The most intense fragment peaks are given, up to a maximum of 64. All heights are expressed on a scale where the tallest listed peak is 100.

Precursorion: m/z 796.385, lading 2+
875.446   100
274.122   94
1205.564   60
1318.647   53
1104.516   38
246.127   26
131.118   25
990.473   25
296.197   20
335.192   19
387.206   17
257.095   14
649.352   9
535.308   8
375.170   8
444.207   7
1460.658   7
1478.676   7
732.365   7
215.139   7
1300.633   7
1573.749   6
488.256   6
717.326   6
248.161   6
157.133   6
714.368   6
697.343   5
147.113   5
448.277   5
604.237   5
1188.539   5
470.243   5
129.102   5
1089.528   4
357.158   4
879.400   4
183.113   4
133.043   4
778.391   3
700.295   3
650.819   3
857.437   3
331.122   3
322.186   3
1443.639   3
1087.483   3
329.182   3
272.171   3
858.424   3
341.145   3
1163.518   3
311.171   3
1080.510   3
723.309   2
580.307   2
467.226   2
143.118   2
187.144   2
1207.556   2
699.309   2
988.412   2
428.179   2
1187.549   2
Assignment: LC[Carbamidomethyl]LTNDPENSLSTK
Confidence in the match: 0.99
Alternatives: none close
Mods: carbamidomethylation on C2 | Theoretical neutral mass: 1590.7559 Da | Bonds covered: 13 of 13 | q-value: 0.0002 | Residues whose order the peaks leave open: none
Fragment ions: 129.102 [y1-18] | 133.043 [Imm-C(cam)] | 147.113 [y1] | 187.144 [int(LT-28)] | 215.139 [int(LT)] | 246.127 [a2] | 248.161 [y2] | 274.122 [b2] | 311.171 [int(LTN-18)] | 329.182 [int(LTN)] | 331.122 [int(TND)] | 335.192 [y3] | 341.145 [int(PEN)] | 357.158 [int(C[Carbamidomethyl]LT-18)] | 375.170 [int(C[Carbamidomethyl]LT)] | 387.206 [b3] | 428.179 [int(TNDP)] | 444.207 [int(LTND)] | 448.277 [y4] | 470.243 [b4-18] | 488.256 [b4] | 535.308 [y5] | 649.352 [y6] | 650.819 [y12-18^2] | 699.309 [b6-18] | 700.295 [b6-17] | 717.326 [b6] | 778.391 [y7] | 857.437 [y8-18] | 858.424 [y8-17] | 875.446 [y8] | 990.473 [y9] | 1087.483 [y10-17] | 1104.516 [y10] | 1187.549 [y11-18] | 1188.539 [y11-17] | 1205.564 [y11] | 1300.633 [y12-18] | 1318.647 [y12] | 1460.658 [y13-18] | 1478.676 [y13]

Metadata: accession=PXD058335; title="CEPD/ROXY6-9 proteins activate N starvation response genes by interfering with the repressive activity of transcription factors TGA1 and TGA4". The specimen is from Arabidopsis thaliana. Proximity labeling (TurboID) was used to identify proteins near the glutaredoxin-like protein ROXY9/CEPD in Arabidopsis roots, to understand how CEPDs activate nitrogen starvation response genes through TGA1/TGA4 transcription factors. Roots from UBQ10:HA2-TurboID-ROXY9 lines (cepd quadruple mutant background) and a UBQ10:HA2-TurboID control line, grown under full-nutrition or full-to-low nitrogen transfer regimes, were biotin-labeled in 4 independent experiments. Experimental condition: strain: Col-0; material: root; treatment: biotin 150 µM, 1 h; extract: streptavidin pull-down of biotinylated proteins. Digestion was done with trypsin. Spectra were acquired on Q Exactive HF. Fragment m/z values are singly charged equivalents where a charge could be assigned, and as recorded otherwise.